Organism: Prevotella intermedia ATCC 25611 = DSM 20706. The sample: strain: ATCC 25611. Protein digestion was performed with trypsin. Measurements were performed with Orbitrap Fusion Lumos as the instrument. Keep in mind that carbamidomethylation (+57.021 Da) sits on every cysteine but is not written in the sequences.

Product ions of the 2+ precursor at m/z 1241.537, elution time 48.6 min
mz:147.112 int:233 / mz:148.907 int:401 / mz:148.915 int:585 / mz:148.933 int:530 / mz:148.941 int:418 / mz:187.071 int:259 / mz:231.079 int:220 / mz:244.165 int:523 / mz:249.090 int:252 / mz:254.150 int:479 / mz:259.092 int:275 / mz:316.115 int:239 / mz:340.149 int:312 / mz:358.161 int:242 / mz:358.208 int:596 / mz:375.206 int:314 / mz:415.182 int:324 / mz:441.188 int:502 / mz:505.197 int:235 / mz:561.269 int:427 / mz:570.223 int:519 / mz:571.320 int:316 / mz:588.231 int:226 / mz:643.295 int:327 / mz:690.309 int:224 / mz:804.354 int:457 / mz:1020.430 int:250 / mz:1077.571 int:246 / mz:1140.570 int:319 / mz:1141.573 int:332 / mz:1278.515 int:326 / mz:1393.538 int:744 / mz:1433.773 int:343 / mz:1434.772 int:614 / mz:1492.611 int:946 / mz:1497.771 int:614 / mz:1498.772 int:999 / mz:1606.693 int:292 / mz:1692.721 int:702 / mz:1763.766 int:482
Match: EEVM(+15.99)TLASIVDEETDNEGEMPK
Confidence: 0.90
Next best: none close
Mods: oxidation on M4 | Molecular formula: C101H164N24O44S2 | Share of listed intensity explained: 48% | Bonds covered: 15 of 21 | Protein's organism: Prevotella intermedia | Neutral mass: 2481.059 Da
Peak identities:
y1	147.112
y2	244.165
y3	375.206
y5	561.269
y6	690.309
y7	804.354
y9	1020.430
y11	1278.515
y12	1393.538
y13	1492.611
y15	1692.721
y16	1763.766
b2	259.092
b3	358.161
b4	505.197
b3-H2O	340.149
b5-H2O	588.231
b11-CH4SO	1140.570
M(+15.99)T-H2O internal	231.079
M(+15.99)T internal	249.090
b11-CH4SO isotope	1141.573
Apparently also in the isolation window: GEEVVEINIPAGVAEGM(+15.99)VVNVPNK, charge 2, m/z 1240.64; its peaks: b2 187.071, b3 316.115, y3 358.208, b4 415.182, y5 571.320, b6 643.295, y15 1497.771